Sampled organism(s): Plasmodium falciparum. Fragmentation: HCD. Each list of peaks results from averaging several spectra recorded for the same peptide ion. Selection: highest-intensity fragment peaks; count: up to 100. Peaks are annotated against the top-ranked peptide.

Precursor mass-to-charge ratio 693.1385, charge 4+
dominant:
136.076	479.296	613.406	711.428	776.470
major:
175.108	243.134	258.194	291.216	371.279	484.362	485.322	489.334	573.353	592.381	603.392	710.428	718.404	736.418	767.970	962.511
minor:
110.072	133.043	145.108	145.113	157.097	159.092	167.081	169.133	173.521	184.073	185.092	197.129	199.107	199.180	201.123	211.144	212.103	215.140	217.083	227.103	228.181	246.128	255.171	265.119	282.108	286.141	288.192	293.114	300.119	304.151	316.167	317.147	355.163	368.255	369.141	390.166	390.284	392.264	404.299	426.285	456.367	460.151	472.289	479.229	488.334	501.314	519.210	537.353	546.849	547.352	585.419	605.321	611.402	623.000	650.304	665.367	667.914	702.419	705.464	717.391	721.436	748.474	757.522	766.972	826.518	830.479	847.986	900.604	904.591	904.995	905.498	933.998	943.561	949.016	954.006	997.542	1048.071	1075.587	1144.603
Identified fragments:
mz,ion
291.22,y(1) +K(itraq4)
392.26,y(2) +T
479.30,y(3) +S
592.38,y(4) +I
705.46,y(5) +I
489.33,y(6)++ +K(itraq4)
546.85,y(7)++ +D
603.39,y(8)++ +I
667.91,y(9)++ +E
711.43,y(10)++ +S
767.97,y(11)++ +I
847.99,y(12)++ +C(cam)
905.50,y(13)++ +D
949.02,y(14)++ +S
997.54,y(15)++ +P
665.37,y(15)+++
258.19,b(1) +(itraq4)-L
371.28,b(2) +I
484.36,b(3) +I
613.41,b(4) +E
776.47,b(5) +Y
1075.59,b(8) +PSD
702.42,y(10)-H2O++
456.37,a(3)
585.42,a(4)
748.47,a(5)
157.10,internal-PS-CO
167.08,internal-PS-H2O
185.09,internal-PS
201.12,internal-IS
215.14,internal-IE-CO
217.08,internal-SE
243.13,internal-IE
265.12,internal-EY-CO
282.11,internal-PSD-H2O
293.11,internal-EY
300.12,internal-PSD
390.17,internal-EYP
460.15,internal-PSDC(cam)
501.31,internal-IDK(itraq4)
133.04,imm. C(cam)
136.08,imm. Y
145.11,tag ion
547.35,y(7)++ iso1
Hits: {"(itraq4)-LIIEYPSDC(cam)ISEIDK(itraq4)IISTK(itraq4)": 0.99}
Modified residues: an iTRAQ 4-plex tag on the N-terminus, carbamidomethylation on C9, an iTRAQ 4-plex tag on K15 and an iTRAQ 4-plex tag on K20
Formula: C116[13C]9H209N26[15N]3O38S
Calculated mass: 2768.5247 Da
Matched intensity: 64%